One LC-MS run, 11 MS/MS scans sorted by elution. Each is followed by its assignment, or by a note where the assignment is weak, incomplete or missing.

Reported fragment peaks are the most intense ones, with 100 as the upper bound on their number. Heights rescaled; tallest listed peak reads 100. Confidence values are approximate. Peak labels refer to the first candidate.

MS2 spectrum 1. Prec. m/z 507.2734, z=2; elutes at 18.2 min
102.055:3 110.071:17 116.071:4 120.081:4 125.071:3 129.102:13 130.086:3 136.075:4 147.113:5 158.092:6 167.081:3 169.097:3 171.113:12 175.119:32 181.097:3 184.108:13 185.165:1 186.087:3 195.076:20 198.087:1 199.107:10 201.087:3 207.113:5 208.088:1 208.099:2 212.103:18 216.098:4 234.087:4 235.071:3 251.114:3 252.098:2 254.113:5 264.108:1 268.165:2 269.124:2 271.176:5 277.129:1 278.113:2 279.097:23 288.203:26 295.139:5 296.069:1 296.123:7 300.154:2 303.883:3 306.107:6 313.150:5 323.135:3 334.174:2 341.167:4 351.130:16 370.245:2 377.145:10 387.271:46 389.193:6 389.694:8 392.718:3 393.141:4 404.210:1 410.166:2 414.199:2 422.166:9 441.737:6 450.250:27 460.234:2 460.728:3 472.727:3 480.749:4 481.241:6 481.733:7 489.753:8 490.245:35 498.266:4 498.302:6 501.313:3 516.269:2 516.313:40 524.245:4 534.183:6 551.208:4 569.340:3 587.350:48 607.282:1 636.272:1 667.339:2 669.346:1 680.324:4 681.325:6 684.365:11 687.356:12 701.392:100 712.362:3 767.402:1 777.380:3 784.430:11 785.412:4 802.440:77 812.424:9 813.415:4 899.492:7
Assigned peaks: 102.055 is immonium E; 158.092 is y1-NH3; 171.113 is int PT-CO; 175.119 is y1; 181.097 is int PT-H2O; 184.108 is a2; 186.087 is int NA; 195.076 is b2-NH3; 198.087 is int TN-H2O; 199.107 is int PT; 201.087 is int AE; 212.103 is b2; 216.098 is int TN; 271.176 is y2-NH3; 288.203 is y2; 295.139 is b3-H2O; 296.123 is b3-NH3; 300.154 is int AEV; 313.150 is b3; 370.245 is y3-NH3; 387.271 is y3; 392.718 is y7-H2O++; 410.166 is b4-NH3; 414.199 is int NAEV; 441.737 is y8-NH3++; 450.250 is y8++; 498.266 is precursor-H2O++; 498.302 is y4-H2O; 516.313 is y4; 569.340 is y5-H2O; 587.350 is y5; 684.365 is y6-NH3; 701.392 is y6; 784.430 is y7-H2O; 785.412 is y7-NH3; 802.440 is y7; 899.492 is y8
Interpretation: NPTNAEVLR
Confidence: 0.99
PTMs: none
Elemental formula: C42H72N14O15
Monoisotopic mass: 1012.5302 Da
Error: +2.1 ppm

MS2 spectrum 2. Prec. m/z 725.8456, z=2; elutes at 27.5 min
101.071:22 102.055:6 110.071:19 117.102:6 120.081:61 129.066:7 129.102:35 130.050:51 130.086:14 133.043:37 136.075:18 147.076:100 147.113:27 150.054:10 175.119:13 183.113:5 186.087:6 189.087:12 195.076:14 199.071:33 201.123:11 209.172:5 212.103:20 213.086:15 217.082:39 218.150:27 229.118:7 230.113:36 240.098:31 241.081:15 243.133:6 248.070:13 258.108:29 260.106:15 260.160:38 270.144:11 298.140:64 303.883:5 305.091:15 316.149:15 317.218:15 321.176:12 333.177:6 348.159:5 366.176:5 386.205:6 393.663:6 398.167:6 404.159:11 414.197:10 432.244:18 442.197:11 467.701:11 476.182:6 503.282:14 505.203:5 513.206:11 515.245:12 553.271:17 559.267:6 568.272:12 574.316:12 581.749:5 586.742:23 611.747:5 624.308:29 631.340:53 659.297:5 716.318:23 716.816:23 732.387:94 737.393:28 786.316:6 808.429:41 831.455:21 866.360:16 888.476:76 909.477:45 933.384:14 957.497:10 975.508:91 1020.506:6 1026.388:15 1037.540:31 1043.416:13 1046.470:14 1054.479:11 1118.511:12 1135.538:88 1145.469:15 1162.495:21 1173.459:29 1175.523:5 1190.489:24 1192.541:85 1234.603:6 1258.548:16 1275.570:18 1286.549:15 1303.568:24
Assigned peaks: 129.102 is y1-H2O; 130.086 is y1-NH3; 133.043 is immonium C(cam); 147.113 is y1; 189.087 is a2; 199.071 is b2-H2O; 201.123 is y2-NH3; 212.103 is int TGA-H2O; 217.082 is b2; 218.150 is y2; 230.113 is int TGA; 258.108 is int AAN(+0.98); 298.140 is b3-H2O; 305.091 is int C(+57.02)SG; 316.149 is b3; 317.218 is y3; 404.159 is int VC(+57.02)SG; 432.244 is y4; 476.182 is b4; 503.282 is y5; 559.267 is y12-H2O++; 568.272 is y12++; 574.316 is y6; 631.340 is y7; 732.387 is y8; 831.455 is y9; 888.476 is y10; 957.497 is y11-H2O; 975.508 is y11; 1118.511 is y12-NH3; 1135.538 is y12; 1234.603 is y13
Interpretation: DTVC(+57.02)SGVTGAAN(+0.98)VAK
Confidence: 0.99
PTMs: carbamidomethylation on C4 and deamidation on N12
Elemental formula: C58H99N17O24S
Monoisotopic mass: 1449.6770 Da
Error: -0.2 ppm

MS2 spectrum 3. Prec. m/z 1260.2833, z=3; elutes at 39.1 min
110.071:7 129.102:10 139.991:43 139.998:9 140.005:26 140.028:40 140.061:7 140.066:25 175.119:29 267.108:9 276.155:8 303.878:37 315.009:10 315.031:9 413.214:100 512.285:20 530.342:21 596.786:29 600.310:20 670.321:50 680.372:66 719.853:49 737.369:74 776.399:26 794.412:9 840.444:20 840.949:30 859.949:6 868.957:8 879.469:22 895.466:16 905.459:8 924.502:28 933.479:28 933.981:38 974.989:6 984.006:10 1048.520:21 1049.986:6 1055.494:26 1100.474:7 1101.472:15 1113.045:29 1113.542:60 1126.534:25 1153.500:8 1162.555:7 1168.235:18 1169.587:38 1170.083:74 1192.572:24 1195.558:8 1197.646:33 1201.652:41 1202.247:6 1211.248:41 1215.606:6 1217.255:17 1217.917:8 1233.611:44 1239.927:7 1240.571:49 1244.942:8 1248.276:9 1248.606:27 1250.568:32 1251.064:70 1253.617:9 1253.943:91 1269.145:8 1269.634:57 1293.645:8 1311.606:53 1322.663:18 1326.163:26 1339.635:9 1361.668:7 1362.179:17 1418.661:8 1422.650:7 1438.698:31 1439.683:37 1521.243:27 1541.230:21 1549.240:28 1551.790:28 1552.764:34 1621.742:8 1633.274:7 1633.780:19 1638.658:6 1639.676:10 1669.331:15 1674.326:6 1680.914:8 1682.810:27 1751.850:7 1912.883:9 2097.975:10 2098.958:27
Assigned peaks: 110.071 is immonium H; 129.102 is y1-H2O; 267.108 is int EH; 276.155 is y2; 413.214 is y3; 512.285 is y4; 596.786 is b11++; 600.310 is b5; 670.321 is b12++; 680.372 is y6; 719.853 is b13++; 737.369 is b6; 776.399 is b14++; 794.412 is y7; 840.444 is b15++; 840.949 is b15++ isotope; 859.949 is b16-H2O++; 868.957 is b16++; 895.466 is y8; 905.459 is b8; 933.479 is b17++; 933.981 is b17++ isotope; 974.989 is b18-H2O++; 984.006 is b18++; 1048.520 is b19++; 1055.494 is y9; 1113.045 is b20++; 1113.542 is y20++; 1126.534 is y10; 1169.587 is b21++; 1170.083 is y21++; 1192.572 is b11; 1233.611 is b22++; 1240.571 is y11; 1253.617 is precursor-H2O+++; 1253.943 is precursor-NH3+++; 1269.145 is b23++; 1311.606 is y12; 1326.163 is b24++; 1339.635 is b12; 1361.668 is b25++; 1362.179 is b25++ isotope; 1422.650 is y13-NH3; 1438.698 is b13; 1439.683 is y13; 1549.240 is b28++; 1551.790 is b14; 1552.764 is y14; 1633.274 is b30++; 1633.780 is b30++ isotope; 1674.326 is b31-NH3++; 1682.810 is b31++; 2097.975 is y19
Interpretation: SRVQEHPASAEFVLKGETEELQANAC(+57.02)TNPAVHEK at M+2
Confidence: 0.99
PTMs: carbamidomethylation on C26
Elemental formula: C160H254N48O56S
Monoisotopic mass: 3775.8224 Da

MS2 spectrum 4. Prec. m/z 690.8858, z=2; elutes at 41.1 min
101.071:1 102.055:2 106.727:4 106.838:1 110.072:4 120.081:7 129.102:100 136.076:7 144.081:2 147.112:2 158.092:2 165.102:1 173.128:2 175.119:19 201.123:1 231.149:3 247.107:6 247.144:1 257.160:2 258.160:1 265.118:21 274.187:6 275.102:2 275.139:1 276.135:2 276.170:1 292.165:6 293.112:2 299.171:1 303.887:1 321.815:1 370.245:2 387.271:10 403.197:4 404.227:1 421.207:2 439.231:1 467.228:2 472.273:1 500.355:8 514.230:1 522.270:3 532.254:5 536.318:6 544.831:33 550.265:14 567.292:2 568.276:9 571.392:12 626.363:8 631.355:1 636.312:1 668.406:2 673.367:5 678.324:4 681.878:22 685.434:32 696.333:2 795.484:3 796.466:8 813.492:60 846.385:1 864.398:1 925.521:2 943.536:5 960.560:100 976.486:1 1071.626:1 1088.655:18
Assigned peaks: 101.071 is immonium Q; 102.055 is a1; 120.081 is immonium F; 136.076 is immonium Y; 158.092 is y1-NH3; 175.119 is y1; 257.160 is y2-NH3; 265.118 is a2; 274.187 is y2; 275.102 is b2-H2O; 276.135 is int FQ; 276.170 is int KF; 292.165 is int YK; 293.112 is b2; 299.171 is int NAL; 370.245 is y3-NH3; 387.271 is y3; 403.197 is b3-H2O; 404.227 is int KFQ; 421.207 is b3; 439.231 is int YKF; 472.273 is y8-NH3++; 500.355 is y4; 536.318 is y9-NH3++; 544.831 is y9++; 550.265 is b4-H2O; 567.292 is int YKFQ; 568.276 is b4; 571.392 is y5; 626.363 is y10++; 668.406 is y6-NH3; 678.324 is b5-H2O; 681.878 is precursor-H2O++; 685.434 is y6; 696.333 is b5; 796.466 is y7-NH3; 813.492 is y7; 943.536 is y8-NH3; 960.560 is y8; 976.486 is b8-H2O; 1071.626 is y9-NH3; 1088.655 is y9
Interpretation: EYKFQNALLVR
Confidence: 0.99
PTMs: none
Elemental formula: C64H101N17O17
Monoisotopic mass: 1379.7561 Da
Error: +0.7 ppm

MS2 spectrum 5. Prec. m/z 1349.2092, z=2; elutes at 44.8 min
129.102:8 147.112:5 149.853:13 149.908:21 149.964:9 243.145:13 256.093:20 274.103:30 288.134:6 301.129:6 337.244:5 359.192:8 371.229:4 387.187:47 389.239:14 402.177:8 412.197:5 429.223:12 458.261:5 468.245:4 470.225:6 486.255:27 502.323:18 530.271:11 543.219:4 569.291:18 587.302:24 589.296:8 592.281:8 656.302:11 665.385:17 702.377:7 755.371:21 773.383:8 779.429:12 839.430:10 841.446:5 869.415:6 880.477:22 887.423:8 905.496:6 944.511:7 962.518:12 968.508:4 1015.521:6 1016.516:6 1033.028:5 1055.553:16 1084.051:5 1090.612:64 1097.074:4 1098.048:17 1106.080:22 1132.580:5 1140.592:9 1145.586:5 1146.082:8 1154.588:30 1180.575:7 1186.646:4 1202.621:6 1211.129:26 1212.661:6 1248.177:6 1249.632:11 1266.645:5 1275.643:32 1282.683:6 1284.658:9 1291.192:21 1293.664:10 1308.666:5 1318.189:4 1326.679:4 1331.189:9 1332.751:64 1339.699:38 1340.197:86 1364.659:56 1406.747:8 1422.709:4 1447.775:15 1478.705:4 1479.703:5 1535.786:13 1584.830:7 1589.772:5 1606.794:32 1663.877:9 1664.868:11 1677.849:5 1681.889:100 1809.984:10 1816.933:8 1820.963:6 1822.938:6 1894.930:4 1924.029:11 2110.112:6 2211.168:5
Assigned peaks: 129.102 is y1-H2O; 147.112 is y1; 243.145 is int NK; 256.093 is b3-H2O; 274.103 is b3; 288.134 is int TW; 301.129 is int WN; 359.192 is a4; 371.229 is y3-H2O; 387.187 is b4; 389.239 is y3; 402.177 is int TWN; 429.223 is int WNK; 458.261 is a5; 468.245 is b5-H2O; 486.255 is b5; 502.323 is y4; 530.271 is int TWNK; 569.291 is b6-H2O; 587.302 is b6; 589.296 is int PITNY; 592.281 is int PHDGGK; 665.385 is y5; 702.377 is int PITNYI; 755.371 is b7-H2O; 773.383 is b7; 779.429 is y6; 841.446 is y15++; 869.415 is b8-H2O; 880.477 is y7; 887.423 is b8; 905.496 is y16++; 962.518 is y17++; 1015.521 is b9; 1016.516 is b19++; 1055.553 is y18++; 1090.612 is y9; 1097.074 is y19-H2O++; 1098.048 is b20++; 1106.080 is y19++; 1145.586 is b21-H2O++; 1146.082 is b21-NH3++; 1154.588 is b21++; 1202.621 is b22-NH3++; 1211.129 is b22++; 1249.632 is b11; 1266.645 is b23-H2O++; 1275.643 is b23++; 1282.683 is y23-NH3++; 1291.192 is y23++; 1332.751 is y12; 1339.699 is precursor-H2O++; 1340.197 is precursor-NH3++; 1364.659 is b12; 1447.775 is y13; 1478.705 is b14; 1479.703 is b14 isotope; 1584.830 is y14; 1589.772 is b15-NH3; 1606.794 is b15; 1663.877 is y15-H2O; 1664.868 is y15-NH3; 1681.889 is y15; 1809.984 is y16; 1816.933 is b17; 1924.029 is y17; 2110.112 is y18; 2211.168 is y19
Interpretation: DSALVTWNKPHDGGKPITNYILEK at M+1
Confidence: 0.99
PTMs: none
Elemental formula: C122H190N32O37
Monoisotopic mass: 2695.3970 Da

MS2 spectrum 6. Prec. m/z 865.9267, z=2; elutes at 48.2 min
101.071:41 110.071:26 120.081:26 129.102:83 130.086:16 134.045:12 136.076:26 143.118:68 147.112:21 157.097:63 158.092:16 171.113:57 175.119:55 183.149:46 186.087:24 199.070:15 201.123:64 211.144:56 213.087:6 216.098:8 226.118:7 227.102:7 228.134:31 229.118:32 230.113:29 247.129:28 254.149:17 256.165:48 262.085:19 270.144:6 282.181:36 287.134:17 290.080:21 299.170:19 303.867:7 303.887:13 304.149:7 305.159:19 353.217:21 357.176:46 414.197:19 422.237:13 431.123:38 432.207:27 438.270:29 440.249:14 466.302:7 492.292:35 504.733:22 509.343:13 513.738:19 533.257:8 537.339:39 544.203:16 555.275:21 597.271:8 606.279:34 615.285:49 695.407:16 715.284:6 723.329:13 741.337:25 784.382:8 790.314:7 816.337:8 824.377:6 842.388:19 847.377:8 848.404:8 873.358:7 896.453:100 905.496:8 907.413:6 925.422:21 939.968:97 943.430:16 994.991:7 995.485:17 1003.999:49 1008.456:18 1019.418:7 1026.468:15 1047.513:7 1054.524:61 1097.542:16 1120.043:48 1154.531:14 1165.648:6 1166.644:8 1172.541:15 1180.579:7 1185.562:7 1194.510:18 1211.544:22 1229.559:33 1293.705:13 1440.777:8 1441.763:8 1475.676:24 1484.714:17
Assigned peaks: 101.071 is immonium Q; 129.102 is a2; 134.045 is y1; 157.097 is b2; 229.118 is y2-H2O; 230.113 is int AGT; 247.129 is y2; 256.165 is b3; 282.181 is int PLA; 287.134 is int TQG; 299.170 is int QGL; 304.149 is y3; 353.217 is b4; 414.197 is y4-H2O; 432.207 is y4; 440.249 is int PLAGT; 466.302 is b5; 509.343 is a6; 533.257 is y5; 537.339 is b6; 555.275 is int PLAGTD; 695.407 is b8; 1019.418 is y10-NH3; 1097.542 is b12; 1180.579 is b13-H2O; 1194.510 is y12; 1475.676 is y15; 1484.714 is b16
Interpretation: GVVPLAGTDGETTTQGLD
Confidence: 0.99
PTMs: none
Elemental formula: C72H119N19O30
Monoisotopic mass: 1729.8370 Da
Error: +1.1 ppm

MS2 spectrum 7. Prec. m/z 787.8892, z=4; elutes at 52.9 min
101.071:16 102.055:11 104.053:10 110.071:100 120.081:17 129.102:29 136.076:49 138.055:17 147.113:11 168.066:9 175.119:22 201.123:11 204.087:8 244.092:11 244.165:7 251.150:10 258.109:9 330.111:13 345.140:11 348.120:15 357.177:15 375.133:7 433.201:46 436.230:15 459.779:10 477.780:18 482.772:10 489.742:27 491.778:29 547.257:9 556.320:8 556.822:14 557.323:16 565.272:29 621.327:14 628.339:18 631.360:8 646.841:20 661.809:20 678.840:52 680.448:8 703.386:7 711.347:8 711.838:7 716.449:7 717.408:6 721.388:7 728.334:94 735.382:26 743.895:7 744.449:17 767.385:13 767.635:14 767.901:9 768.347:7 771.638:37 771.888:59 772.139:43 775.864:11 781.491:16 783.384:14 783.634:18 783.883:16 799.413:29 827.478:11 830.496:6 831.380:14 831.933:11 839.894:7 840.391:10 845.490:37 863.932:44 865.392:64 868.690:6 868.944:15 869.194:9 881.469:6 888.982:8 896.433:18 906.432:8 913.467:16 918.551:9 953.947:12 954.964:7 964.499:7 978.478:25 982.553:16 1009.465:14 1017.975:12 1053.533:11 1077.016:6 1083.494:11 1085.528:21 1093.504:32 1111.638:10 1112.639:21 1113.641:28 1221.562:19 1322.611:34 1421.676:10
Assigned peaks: 101.071 is immonium Q; 102.055 is immonium E; 104.053 is immonium M; 110.071 is immonium H; 120.081 is immonium F; 136.076 is immonium Y; 175.119 is y1; 201.123 is int VT; 244.092 is int QD; 251.150 is int LH; 258.109 is int QE; 345.140 is int TQD; 357.177 is int QDL; 375.133 is int MQD; 433.201 is y6++; 436.230 is y3; 482.772 is b8-H2O++; 489.742 is y7++; 491.778 is b8++; 547.257 is y8++; 565.272 is y4; 621.327 is b10++; 631.360 is b5; 661.809 is y10++; 678.840 is b11++; 680.448 is b6-CH4SO; 711.347 is y11++; 716.449 is a6; 728.334 is y5; 735.382 is b12++; 744.449 is b6; 768.347 is y18+++; 771.638 is precursor-CH4SO++++; 771.888 is precursor-CH4SO++++ isotope; 772.139 is precursor-CH4SO++++ 2nd isotope; 775.864 is y12++; 781.491 is b7-CH4SO; 783.384 is precursor-NH3++++; 783.634 is precursor-NH3++++ isotope; 783.883 is precursor-NH3++++ 2nd isotope; 799.413 is b13++; 827.478 is b7-H2O; 831.380 is y13-NH3++; 839.894 is y13++; 840.391 is y13++ isotope; 845.490 is b7; 863.932 is b14++; 865.392 is y6; 896.433 is y14++; 913.467 is b15++; 918.551 is b8-CH4SO; 953.947 is y15++; 978.478 is y7; 982.553 is b8; 1009.465 is y16-NH3++; 1017.975 is y16++; 1077.016 is b18-NH3++; 1083.494 is y17++; 1085.528 is b18++; 1093.504 is y8; 1221.562 is y9; 1322.611 is y10; 1421.676 is y11
Interpretation: LRTM(+15.99)LITHMQDLQEVTQDLHYENFR at M+1
Confidence: 0.99
PTMs: oxidation on M4
Elemental formula: C136H215N39O43S2
Monoisotopic mass: 3146.5277 Da

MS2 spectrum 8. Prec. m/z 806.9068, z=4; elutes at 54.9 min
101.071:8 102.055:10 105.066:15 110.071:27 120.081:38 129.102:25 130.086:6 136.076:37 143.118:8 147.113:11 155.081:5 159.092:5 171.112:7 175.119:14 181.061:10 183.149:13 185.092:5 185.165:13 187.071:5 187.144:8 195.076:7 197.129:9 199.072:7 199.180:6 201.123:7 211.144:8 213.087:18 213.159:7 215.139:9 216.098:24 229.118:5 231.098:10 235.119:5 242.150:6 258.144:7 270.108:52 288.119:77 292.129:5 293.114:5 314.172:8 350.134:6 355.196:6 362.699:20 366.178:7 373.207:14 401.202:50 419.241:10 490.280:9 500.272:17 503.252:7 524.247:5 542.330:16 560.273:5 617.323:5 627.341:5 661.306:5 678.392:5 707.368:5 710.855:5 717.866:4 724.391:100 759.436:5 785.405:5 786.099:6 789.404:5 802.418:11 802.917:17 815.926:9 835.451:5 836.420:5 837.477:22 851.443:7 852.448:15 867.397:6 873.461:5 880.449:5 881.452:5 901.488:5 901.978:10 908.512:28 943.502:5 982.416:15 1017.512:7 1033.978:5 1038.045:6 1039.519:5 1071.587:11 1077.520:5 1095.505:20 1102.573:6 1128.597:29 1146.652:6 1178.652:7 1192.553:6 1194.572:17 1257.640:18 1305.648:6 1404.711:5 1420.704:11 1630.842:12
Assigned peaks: 102.055 is a1; 110.071 is immonium H; 136.076 is immonium Y; 143.118 is int GI-CO; 171.112 is int GI; 175.119 is y1; 183.149 is int PI-CO; 185.165 is int IV-CO; 187.071 is int EG; 197.129 is int VP; 201.123 is int VT; 211.144 is int PI; 213.087 is b2-H2O; 213.159 is int IV; 229.118 is int LD; 231.098 is b2; 235.119 is int PH; 258.144 is int GVT; 270.108 is b3-H2O; 288.119 is b3; 292.129 is int GYA; 293.114 is int YE; 314.172 is y5++; 350.134 is int YEG; 362.699 is y6++; 373.207 is a4; 401.202 is b4; 419.241 is y3; 490.280 is y4; 500.272 is b5; 503.252 is int PIYE; 560.273 is int PIYEG; 627.341 is y5; 707.368 is y6-NH3; 710.855 is y12++; 724.391 is y6; 815.926 is y14++; 837.477 is y7; 908.512 is y8; 1017.512 is b29+++; 1077.520 is b21++; 1128.597 is y10; 1194.572 is b23++; 1257.640 is y11; 1420.704 is y12; 1630.842 is y14
Interpretation: (+27.99)-TTGIVLDSGDGVTHNVPIYEGYALPHAIMR
Confidence: 0.85
Competing matches: none of these, 0.15
PTMs: formylation on the N-terminus
Elemental formula: C143H222N38O45S
Monoisotopic mass: 3223.5972 Da
Error: +0.3 ppm

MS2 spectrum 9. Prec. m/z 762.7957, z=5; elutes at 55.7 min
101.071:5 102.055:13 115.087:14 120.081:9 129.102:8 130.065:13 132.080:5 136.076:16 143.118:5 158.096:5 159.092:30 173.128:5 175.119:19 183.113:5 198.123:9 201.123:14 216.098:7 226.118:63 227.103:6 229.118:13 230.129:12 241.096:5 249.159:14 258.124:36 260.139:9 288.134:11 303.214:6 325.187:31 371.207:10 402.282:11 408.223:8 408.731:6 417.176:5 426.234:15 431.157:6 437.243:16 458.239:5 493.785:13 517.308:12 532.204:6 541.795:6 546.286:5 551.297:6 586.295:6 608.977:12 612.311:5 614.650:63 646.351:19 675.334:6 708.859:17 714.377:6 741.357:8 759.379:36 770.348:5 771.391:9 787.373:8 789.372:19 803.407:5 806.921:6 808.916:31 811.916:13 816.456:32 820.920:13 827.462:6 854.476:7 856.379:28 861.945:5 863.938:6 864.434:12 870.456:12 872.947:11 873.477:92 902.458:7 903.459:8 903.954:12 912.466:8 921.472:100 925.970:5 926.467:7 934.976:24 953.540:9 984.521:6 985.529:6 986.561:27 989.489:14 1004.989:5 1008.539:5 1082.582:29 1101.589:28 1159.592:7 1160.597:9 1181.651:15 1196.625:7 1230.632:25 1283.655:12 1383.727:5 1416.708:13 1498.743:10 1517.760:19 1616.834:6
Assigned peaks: 101.071 is immonium Q; 102.055 is immonium E; 159.092 is immonium W; 173.128 is int LS-CO; 175.119 is y1; 183.113 is int LS-H2O; 198.123 is int PQ-CO; 201.123 is int LS; 216.098 is int SQ; 226.118 is int PQ; 229.118 is int VE; 230.129 is a2; 258.124 is b2; 260.139 is int TW-CO; 288.134 is int TW; 303.214 is y2; 325.187 is int VPQ; 371.207 is b3; 402.282 is y3; 408.731 is y7++; 417.176 is int TWE; 426.234 is int PQVT; 431.157 is int WED; 437.243 is y8++; 458.239 is b4; 493.785 is y9++; 517.308 is y4; 532.204 is int TWED; 551.297 is y10++; 586.295 is b5; 612.311 is int PQVTW; 614.650 is y16+++; 646.351 is y5; 708.859 is y12++; 741.357 is int PQVTWE; 759.379 is y13++; 770.348 is b7-NH3; 771.391 is b14++; 787.373 is b7; 808.916 is y14++; 811.916 is b15-H2O++; 816.456 is y7; 820.920 is b15++; 861.945 is b16-NH3++; 863.938 is y15-H2O++; 864.434 is y15-NH3++; 870.456 is b16++; 872.947 is y15++; 873.477 is y8; 912.466 is y16-H2O++; 921.472 is y16++; 925.970 is b17-H2O++; 926.467 is b17-NH3++; 934.976 is b17++; 986.561 is y9; 1101.589 is y10; 1230.632 is y11; 1416.708 is y12; 1517.760 is y13; 1616.834 is y14
Interpretation: WALSQSNPSALRETVVEVPQVTWEDIGGLEDVKR at M+1
Confidence: 0.99
PTMs: none
Elemental formula: C168H266N46O55
Monoisotopic mass: 3807.9432 Da

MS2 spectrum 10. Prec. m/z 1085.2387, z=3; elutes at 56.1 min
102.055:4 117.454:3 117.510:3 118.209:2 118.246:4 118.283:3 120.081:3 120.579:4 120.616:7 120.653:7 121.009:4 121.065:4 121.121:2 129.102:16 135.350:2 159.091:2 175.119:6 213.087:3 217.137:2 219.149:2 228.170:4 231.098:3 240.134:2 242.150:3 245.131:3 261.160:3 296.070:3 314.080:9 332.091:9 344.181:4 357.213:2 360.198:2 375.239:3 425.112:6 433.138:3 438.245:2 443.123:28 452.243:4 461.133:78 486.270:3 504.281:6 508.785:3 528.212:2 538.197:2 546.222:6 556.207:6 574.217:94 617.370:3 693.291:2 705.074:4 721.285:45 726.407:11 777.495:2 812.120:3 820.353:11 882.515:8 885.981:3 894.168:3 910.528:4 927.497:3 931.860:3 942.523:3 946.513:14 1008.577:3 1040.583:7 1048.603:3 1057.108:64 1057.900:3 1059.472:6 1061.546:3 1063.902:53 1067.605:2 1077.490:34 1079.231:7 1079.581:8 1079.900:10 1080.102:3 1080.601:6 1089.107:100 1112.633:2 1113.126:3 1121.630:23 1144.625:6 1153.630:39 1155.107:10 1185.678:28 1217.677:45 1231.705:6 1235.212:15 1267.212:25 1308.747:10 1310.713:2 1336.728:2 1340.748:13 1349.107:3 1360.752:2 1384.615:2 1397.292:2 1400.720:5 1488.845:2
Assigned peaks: 102.055 is immonium E; 120.081 is immonium F; 175.119 is y1; 213.087 is int TE-H2O; 228.170 is int VK; 231.098 is int TE; 242.150 is int QL; 261.160 is int LF; 314.080 is b3-H2O; 332.091 is b3; 344.181 is int TEL; 357.213 is int VKE; 360.198 is y3; 375.239 is int FVK; 433.138 is a4; 443.123 is b4-H2O; 461.133 is b4; 504.281 is int FVKE; 546.222 is a5; 556.207 is b5-H2O; 574.217 is b5; 693.291 is a6; 721.285 is b6; 820.353 is b7; 882.515 is y8-CH4SO; 885.981 is y15++; 910.528 is y16-CH4SO++; 927.497 is b16++; 942.523 is y16++; 946.513 is y8; 1008.577 is y18-CH4SO++; 1040.583 is y18++; 1057.108 is y19-CH4SO++; 1059.472 is b9-H2O; 1061.546 is y9; 1063.902 is precursor-CH4SO+++; 1077.490 is b9; 1079.231 is precursor-H2O+++; 1080.102 is y19-H2O++; 1080.601 is y19-NH3++; 1089.107 is y19++; 1121.630 is y20-CH4SO++; 1144.625 is y20-H2O++; 1153.630 is y20++; 1185.678 is y21-CH4SO++; 1217.677 is y21++; 1235.212 is y22-CH4SO++; 1267.212 is y22++; 1308.747 is y23-CH4SO++; 1336.728 is y12-CH4SO; 1340.748 is y23++; 1397.292 is y24++; 1400.720 is y12
Interpretation: C(+39.99)STELFVKEPPVLITRPLEDQLVM(+15.99)VGQR
Confidence: 0.70
Competing matches: none of these, 0.30

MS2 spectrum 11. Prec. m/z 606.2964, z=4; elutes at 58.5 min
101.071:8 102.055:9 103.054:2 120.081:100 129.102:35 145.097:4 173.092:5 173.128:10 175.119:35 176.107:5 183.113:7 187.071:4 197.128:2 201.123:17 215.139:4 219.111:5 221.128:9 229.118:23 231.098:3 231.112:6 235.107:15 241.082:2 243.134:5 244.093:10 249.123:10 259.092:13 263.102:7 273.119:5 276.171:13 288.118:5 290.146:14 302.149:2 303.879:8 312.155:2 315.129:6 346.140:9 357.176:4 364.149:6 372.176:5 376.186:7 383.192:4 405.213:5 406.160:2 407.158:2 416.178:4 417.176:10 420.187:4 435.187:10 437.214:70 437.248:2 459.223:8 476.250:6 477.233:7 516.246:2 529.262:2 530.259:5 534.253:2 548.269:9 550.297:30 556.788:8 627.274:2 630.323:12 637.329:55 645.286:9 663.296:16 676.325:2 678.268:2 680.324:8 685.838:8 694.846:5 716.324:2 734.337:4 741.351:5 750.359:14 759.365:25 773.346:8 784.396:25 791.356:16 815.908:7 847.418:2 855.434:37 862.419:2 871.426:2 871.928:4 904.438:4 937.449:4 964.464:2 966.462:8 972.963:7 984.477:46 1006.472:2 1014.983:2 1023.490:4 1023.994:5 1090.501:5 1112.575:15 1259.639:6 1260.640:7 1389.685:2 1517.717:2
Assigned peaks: 101.071 is immonium Q; 102.055 is immonium E; 120.081 is immonium F; 145.097 is int TA-CO; 173.092 is int TA; 175.119 is y1; 187.071 is int AD; 201.123 is a2; 215.139 is int IE-CO; 219.111 is y3++; 221.128 is int FT-CO; 229.118 is b2; 231.098 is int EE-CO; 231.112 is int FT-H2O; 235.107 is int FS; 241.082 is int EE-H2O; 243.134 is int IE; 244.093 is int DQ; 249.123 is int FT; 259.092 is int EE; 263.102 is int DF; 273.119 is y2-NH3; 276.171 is int FK; 288.118 is int TAD; 290.146 is y2; 315.129 is int ADQ; 346.140 is int DFT-H2O; 357.176 is int DQI; 364.149 is int DFT; 372.176 is int IEE; 376.186 is b3; 405.213 is int EFK; 406.160 is int EEF; 416.178 is int TADQ; 420.187 is y3-NH3; 435.187 is int DFTA; 437.214 is y3; 459.223 is b4-H2O; 476.250 is int FKEA; 477.233 is b4; 530.259 is b5-H2O; 534.253 is int EEFK; 548.269 is b5; 550.297 is y4; 556.788 is y9++; 630.323 is y10++; 637.329 is y5; 645.286 is b6-H2O; 663.296 is b6; 685.838 is y11-H2O++; 694.846 is y11++; 750.359 is y12-H2O++; 759.365 is y12++; 773.346 is b7-H2O; 784.396 is y6; 791.356 is b7; 815.908 is y13++; 855.434 is y7; 871.426 is y14-NH3++; 871.928 is y14-NH3++ isotope; 904.438 is b8; 937.449 is y15++; 964.464 is y16-NH3++; 966.462 is y8-H2O; 972.963 is y16++; 984.477 is y8; 1014.983 is y17-NH3++; 1023.490 is y17++; 1023.994 is y17++ isotope; 1112.575 is y9; 1259.639 is y10; 1260.640 is y10 isotope; 1517.717 is y12
Interpretation: IDFTADQIEEFKEAFSLFDR at M+1
Confidence: 0.99
PTMs: none
Elemental formula: C111H161N25O36
Monoisotopic mass: 2420.1536 Da

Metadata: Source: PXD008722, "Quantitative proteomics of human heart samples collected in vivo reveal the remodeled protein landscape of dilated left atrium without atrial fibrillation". This one is from Homo sapiens. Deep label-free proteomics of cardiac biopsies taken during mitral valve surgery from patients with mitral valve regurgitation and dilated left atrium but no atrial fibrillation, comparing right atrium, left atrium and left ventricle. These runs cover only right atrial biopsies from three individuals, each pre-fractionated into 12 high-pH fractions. Tissue homogenized, TCA precipitated, reduced/alkylated, Lys-C/trypsin in-solution digest, C18 SepPak desalting, high-pH reversed-phase prefractionation into 12 fractions; nano-LC C18 1 h gradient, Q Exactive HF, positive ESI, data-dependent Top12 HCD. The sample: material: right atrium biopsy; clinical group: mitral valve regurgitation; fraction: 4. Enzymatic digestion was performed using trypsin. For these spectra the fragmentation method was HCD.